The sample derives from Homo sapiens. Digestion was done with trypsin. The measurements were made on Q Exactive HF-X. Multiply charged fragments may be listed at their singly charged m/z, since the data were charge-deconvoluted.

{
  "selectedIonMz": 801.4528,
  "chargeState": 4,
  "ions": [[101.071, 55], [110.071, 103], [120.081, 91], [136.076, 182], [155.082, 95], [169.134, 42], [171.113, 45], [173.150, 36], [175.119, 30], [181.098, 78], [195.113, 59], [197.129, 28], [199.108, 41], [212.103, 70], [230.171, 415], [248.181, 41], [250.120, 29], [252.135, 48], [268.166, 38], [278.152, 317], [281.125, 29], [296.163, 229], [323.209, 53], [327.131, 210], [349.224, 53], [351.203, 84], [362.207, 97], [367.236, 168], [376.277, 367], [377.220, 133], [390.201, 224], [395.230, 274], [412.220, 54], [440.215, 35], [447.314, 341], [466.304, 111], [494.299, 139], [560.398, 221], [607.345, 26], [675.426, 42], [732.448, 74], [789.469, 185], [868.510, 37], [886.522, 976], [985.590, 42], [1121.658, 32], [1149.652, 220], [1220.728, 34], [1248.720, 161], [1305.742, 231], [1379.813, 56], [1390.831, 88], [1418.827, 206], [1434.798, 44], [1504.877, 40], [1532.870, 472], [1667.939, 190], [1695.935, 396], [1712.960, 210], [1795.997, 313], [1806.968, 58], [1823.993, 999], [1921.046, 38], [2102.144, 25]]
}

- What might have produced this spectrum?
  [+229.1629]-C[+57.0215]PTGFK[+229.1629]VGINYQPPTVVPGGDLAK[+229.1629], probability 0.99

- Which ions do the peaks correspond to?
  imm(Q) (101.071); imm(F) (120.081); imm(Y) (136.076); PG internal (155.082); VP-CO internal (169.134); GI internal (171.113); PT-H2O internal (181.098); PP internal (195.113); VP internal (197.129); PT internal (199.108); PGG internal (212.103); cleaved tag (230.171); PPT-H2O internal (278.152); PPT internal (296.163); PGGD internal (327.131); a1 (362.207); y1 (376.277); b1 (390.201); PPTV internal (395.230); PGGDL internal (440.215); y2 (447.314); PPTVV internal (494.299); y3 (560.398); y4 (675.426); y5 (732.448); y6 (789.469); y7-H2O (868.510); y7 (886.522); y8 (985.590); a6 (1121.658); b6 (1149.652); a7 (1220.728); b7 (1248.720); b8 (1305.742); y12 (1379.813); a9 (1390.831); b9 (1418.827); a10 (1504.877); b10 (1532.870); a11 (1667.939); b11 (1695.935); a12 (1795.997); b12-NH3 (1806.968); b12 (1823.993); b13 (1921.046)

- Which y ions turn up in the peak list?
  y1, y2, y3, y4, y5, y6, y7, y8 and y12.

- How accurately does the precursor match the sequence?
  Against the calculated m/z of 801.4530, the error is -0.2 ppm.

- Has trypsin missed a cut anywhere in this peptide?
  Missed sites: 1, after K6.

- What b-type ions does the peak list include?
  b1, b6, b7, b8, b9, b10, b11, b12 and b13.